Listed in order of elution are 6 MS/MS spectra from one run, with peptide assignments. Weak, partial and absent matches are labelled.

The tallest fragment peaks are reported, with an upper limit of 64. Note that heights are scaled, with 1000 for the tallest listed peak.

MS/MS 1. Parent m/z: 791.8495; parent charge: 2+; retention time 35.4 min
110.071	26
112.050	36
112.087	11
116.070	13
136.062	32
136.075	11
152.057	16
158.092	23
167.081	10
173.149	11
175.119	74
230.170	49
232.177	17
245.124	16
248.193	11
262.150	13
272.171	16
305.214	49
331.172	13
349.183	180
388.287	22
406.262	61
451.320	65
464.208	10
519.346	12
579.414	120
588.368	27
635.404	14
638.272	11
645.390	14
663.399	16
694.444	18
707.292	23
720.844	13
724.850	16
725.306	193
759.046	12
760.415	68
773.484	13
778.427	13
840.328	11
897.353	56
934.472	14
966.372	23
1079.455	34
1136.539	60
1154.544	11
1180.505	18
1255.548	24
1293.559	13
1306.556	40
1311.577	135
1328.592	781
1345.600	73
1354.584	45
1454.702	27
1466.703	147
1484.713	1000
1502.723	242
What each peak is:
- 175.119: y1 +R
- 262.150: y2 +S
- 349.183: y3 +S
- 464.208: y4 +D
- 638.272: y6 +SS
- 725.306: y7 +S
- 840.328: y8 +D
- 897.353: y9 +G
- 406.262: b1 +[TMTpro]-T
- 519.346: b2 +L
- 158.092: y1-NH3
- 245.124: y2-NH3
- 331.172: y3-H2O
- 707.292: y7-H2O
- 966.372: y10-H3PO4
- 1079.455: y11-H3PO4
- 588.368: b3-H3PO4
- 645.390: b4-H3PO4
- 760.415: b5-H3PO4
- 934.472: b7-H3PO4
- 1136.539: b9-H3PO4
- 112.087: imm R-NH3
- 305.214: tag ion
Proposed sequence: [TMTpro]-TLS[Phospho]GDSSSDSSR [99%]
PTMs: a TMTpro tag on the N-terminus and phosphorylation on S3 | Taxon: Rattus norvegicus

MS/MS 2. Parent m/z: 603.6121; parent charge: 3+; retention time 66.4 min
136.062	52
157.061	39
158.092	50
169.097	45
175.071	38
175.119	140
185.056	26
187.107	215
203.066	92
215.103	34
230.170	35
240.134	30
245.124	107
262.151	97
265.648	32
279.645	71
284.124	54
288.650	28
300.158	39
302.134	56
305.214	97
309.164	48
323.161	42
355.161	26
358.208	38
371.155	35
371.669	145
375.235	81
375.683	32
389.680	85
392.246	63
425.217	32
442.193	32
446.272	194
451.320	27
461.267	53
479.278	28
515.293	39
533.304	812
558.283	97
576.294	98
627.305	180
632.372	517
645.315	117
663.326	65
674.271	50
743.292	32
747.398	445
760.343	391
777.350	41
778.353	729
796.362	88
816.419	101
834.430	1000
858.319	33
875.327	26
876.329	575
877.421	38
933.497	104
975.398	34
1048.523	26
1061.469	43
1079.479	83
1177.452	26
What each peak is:
- 175.119: y1 +R
- 262.151: y2 +S
- 375.235: y3 +I
- 446.272: y4 +A
- 533.304: y5 +S
- 632.372: y6 +V
- 747.398: y7 +D
- 834.430: y8 +S
- 933.497: y9 +V
- 1048.523: y10 +D
- 392.246: b1 +[TMTpro]-S
- 674.271: b3 +S[Phospho]D
- 876.329: b5 +SD
- 975.398: b6 +V
- 1177.452: b8 +SD
- 158.092: y1-NH3
- 245.124: y2-NH3
- 358.208: y3-NH3
- 515.293: y5-H2O
- 816.419: y8-H2O
- 461.267: b2-H3PO4
- 576.294: b3-H3PO4
- 663.326: b4-H3PO4
- 743.292: b4-H2O
- 778.353: b5-H3PO4
- 858.319: b5-H2O
- 877.421: b6-H3PO4
- 1079.479: b8-H3PO4
- 169.097: VS-H2O internal
- 175.071: DS-CO internal
- 185.056: DS-H2O internal
- 187.107: VS internal
- 203.066: DS internal
- 215.103: DV internal
- 284.124: SDV-H2O internal
- 302.134: SDV internal
- 305.214: tag ion
Proposed sequence: [TMTpro]-SS[Phospho]DSDVSDVSAISR [95%]
PTMs: a TMTpro tag on the N-terminus and phosphorylation on S2 | Taxon: Rattus norvegicus

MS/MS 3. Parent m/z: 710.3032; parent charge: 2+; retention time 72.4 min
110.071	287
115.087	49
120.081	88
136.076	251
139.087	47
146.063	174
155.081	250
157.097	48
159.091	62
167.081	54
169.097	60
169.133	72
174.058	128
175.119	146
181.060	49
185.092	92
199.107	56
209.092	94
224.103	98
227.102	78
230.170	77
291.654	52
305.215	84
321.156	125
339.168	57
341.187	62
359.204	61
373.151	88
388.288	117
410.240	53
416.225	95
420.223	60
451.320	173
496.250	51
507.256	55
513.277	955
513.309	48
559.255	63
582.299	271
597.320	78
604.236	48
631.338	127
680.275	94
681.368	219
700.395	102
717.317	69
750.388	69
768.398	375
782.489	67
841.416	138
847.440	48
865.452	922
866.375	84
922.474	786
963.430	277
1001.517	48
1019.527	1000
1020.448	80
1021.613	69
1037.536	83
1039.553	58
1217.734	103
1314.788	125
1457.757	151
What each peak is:
- 175.119: y1 +R
- 359.204: y3 +PS
- 416.225: y4 +G
- 513.277: y5 +P
- 680.275: y6 +S[Phospho]
- 866.375: y8 +SV
- 963.430: y9 +P
- 1020.448: y10 +G
- 559.255: y11 2+ +P
- 174.058: b1 +[Acetyl]-M
- 496.250: y5-NH3
- 582.299: y6-H3PO4
- 291.654: y6-H3PO4 2+
- 681.368: y7-H3PO4
- 768.398: y8-H3PO4
- 865.452: y9-H3PO4
- 922.474: y10-H3PO4
- 1019.527: y11-H3PO4
- 146.063: a1
- 155.081: PG internal
- 157.097: PS-CO internal
- 167.081: PS-H2O internal
- 185.092: PS internal
- 199.107: EP-CO internal
- 209.092: EP-H2O internal
- 227.102: EP internal
- 339.168: PGPS internal
Proposed sequence: [Acetyl]-MEPGPSVS[Phospho]PGPSR [99%]
PTMs: acetylation on the N-terminus and phosphorylation on S8 | Taxon: Rattus norvegicus

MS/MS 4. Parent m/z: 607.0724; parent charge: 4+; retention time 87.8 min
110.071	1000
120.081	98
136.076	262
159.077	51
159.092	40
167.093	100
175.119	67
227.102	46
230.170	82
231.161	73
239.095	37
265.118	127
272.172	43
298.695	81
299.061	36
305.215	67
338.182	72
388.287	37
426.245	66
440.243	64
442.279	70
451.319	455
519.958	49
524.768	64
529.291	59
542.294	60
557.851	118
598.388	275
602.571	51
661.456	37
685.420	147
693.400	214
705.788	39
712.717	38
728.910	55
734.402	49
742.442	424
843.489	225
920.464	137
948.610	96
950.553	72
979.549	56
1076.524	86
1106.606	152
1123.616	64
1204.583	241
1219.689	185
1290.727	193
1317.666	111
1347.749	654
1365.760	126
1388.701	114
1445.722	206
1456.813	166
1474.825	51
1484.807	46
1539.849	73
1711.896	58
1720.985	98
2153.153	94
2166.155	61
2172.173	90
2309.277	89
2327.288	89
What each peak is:
- 451.319: y1 +K[TMTpro]
- 598.388: y2 +F
- 685.420: y3 +S
- 742.442: y4 +G
- 843.489: y5 +T
- 231.161: b1 2+ +[TMTpro]-R
- 1076.524: b5
- 1204.583: b6 +Q
- 1317.666: b7 +L
- 1388.701: b8 +A
- 1445.722: b9 +G
- 693.400: b3-H3PO4
- 440.243: b4-H3PO4 2+
- 1106.606: b6-H3PO4
- 1219.689: b7-H3PO4
- 1290.727: b8-H3PO4
- 1347.749: b9-H3PO4
- 1484.807: b10-H3PO4
- 602.571: precursor-H2O 4+
- 159.077: TG internal
- 110.071: imm H
- 120.081: imm F
- 136.076: imm Y
- 159.092: imm W
- 305.215: tag ion
Proposed sequence: [TMTpro]-RYS[Phospho]WVQLAGHTGSFK[TMTpro] [99%]
PTMs: a TMTpro tag on the N-terminus, phosphorylation on S3 and a TMTpro tag on K15 | Taxon: Rattus norvegicus

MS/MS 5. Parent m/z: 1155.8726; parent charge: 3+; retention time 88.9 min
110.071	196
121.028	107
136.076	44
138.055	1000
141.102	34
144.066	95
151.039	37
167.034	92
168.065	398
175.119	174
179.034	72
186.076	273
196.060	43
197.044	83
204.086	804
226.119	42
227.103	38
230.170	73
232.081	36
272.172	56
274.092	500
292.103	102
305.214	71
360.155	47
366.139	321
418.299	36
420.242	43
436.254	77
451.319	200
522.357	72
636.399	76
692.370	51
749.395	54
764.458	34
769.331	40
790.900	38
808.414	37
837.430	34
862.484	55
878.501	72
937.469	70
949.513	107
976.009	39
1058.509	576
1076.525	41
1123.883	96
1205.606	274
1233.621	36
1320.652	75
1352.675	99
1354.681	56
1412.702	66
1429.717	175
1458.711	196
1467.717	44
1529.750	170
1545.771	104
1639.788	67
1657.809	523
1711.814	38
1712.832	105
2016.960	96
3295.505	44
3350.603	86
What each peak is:
- 451.319: y1 +K[TMTpro]
- 522.357: y2 +A
- 636.399: y3 +N
- 764.458: y4 +Q
- 878.501: y5 +N
- 1205.606: y8 +PDD
- 1352.675: y9 +F
- 1711.814: y12 +PFD
- 436.254: b1 +[TMTpro]-M
- 692.370: b4 +GQA
- 749.395: b5 +G
- 937.469: b7 +ST
- 1233.621: b10-H3PO4
- 1320.652: b11-H3PO4
- 110.071: imm H
- 305.214: tag ion
Proposed sequence: [TMTpro]-MGQAGSTIS[Phospho]NSHAQPFDFPDDNQNAK[TMTpro] [65%]; [TMTpro]-MGQAGSTISNS[Phospho]HAQPFDFPDDNQNAK[TMTpro] [25%]; [TMTpro]-MGQAGS[Phospho]TISNSHAQPFDFPDDNQNAK[TMTpro] [10%]
Positional isomers that this scan does not fully resolve.
Taxon: Rattus norvegicus

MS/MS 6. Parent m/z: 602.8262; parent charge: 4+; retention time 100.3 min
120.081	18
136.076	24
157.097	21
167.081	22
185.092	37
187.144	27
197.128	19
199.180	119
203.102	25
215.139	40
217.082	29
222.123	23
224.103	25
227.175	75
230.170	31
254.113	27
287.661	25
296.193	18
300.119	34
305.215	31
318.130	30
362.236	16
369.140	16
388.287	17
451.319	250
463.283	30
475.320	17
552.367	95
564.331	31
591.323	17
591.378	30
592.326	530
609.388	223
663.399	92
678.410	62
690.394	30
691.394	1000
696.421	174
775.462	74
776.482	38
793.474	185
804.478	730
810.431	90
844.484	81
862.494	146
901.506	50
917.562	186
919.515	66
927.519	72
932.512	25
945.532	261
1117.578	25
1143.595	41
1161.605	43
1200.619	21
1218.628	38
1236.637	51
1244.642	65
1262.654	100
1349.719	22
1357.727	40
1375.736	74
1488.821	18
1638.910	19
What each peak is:
- 451.319: y1 +K[TMTpro]
- 552.367: y2 +T
- 609.388: y3 +G
- 696.421: y4 +S
- 793.474: y5 +P
- 362.236: b1 +[TMTpro]-G
- 463.283: b2 +T
- 592.326: b3 +E
- 691.394: b4 +V
- 804.478: b5 +I
- 917.562: b6 +I
- 591.378: y3-H2O
- 296.193: y3-H2O 2+
- 678.410: y4-H2O
- 775.462: y5-H2O
- 862.494: y6-H3PO4
- 564.331: a3
- 663.399: a4
- 776.482: a5
- 157.097: PS-CO internal
- 167.081: PS-H2O internal
- 185.092: PS internal
- 187.144: IT-CO internal
- 197.128: IT-H2O internal
- 199.180: II-CO internal
- 203.102: TT internal
- 215.139: IT internal
- 217.082: TD internal
- 227.175: II internal
- 300.119: TTD-H2O internal
- 318.130: TTD internal
- 305.215: tag ion
Proposed sequence: [TMTpro]-GTEVIIITTDTS[Phospho]PSGTK[TMTpro] [90%]
PTMs: a TMTpro tag on the N-terminus, phosphorylation on S12 and a TMTpro tag on K17 | Taxon: Rattus norvegicus

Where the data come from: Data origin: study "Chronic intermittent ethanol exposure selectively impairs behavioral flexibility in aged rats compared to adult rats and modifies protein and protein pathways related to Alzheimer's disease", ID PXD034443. The sample under study is from Rattus norvegicus. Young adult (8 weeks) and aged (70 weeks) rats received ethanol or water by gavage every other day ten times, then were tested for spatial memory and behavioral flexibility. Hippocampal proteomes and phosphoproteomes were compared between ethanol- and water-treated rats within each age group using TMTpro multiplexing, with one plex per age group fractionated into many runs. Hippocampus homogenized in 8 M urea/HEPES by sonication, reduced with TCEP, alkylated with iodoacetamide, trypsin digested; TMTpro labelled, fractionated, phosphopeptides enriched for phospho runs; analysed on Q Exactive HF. Sample conditions: material: hippocampus; time: young adult (8 weeks old at start); extract: phosphopeptide enrichment; tmt mix: ethanol gavage and water gavage rats; fraction: 3. Proteins were digested with trypsin. The measurements were made on Q Exactive HF.